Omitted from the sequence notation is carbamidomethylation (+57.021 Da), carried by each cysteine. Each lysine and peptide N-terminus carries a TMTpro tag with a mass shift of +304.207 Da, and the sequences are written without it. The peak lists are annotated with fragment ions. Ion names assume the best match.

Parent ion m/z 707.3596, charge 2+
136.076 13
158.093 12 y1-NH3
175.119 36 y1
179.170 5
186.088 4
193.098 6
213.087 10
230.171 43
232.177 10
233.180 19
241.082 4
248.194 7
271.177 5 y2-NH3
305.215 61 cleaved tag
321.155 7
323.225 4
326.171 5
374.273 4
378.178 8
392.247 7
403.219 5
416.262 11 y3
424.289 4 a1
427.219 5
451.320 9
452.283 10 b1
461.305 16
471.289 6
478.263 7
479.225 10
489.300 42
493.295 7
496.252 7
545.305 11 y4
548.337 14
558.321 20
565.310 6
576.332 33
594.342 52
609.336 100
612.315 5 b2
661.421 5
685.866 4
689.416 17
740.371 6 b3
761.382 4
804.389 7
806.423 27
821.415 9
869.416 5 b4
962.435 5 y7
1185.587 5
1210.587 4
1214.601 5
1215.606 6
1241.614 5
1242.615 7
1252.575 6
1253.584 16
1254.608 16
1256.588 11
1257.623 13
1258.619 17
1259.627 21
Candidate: FCQEEQLR (high, 90%)
Precursor error: +0.3 ppm
Matched intensity: 19%
Cleavages seen: 6 of 7
Source protein: Pleckstrin and Sec7 domain containing 2 (Psd2, A0ABK0L6K1)
Protein's organism: Rattus norvegicus
Another precursor seems to contribute: STTPDITGYR, charge 2, m/z 707.88; its peaks: b2 493.295, y4 496.252, b3 594.342, y5 609.336, b5 806.423, y7 821.415

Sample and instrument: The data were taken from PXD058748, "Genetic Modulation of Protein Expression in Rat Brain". Taxonomy: Rattus norvegicus. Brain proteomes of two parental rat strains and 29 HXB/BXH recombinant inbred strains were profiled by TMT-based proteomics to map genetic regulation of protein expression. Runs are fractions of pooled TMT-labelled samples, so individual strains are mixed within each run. Sample details: material: whole brain. Proteins were cut into peptides with trypsin. Instrument: Orbitrap Fusion (fragmentation by HCD).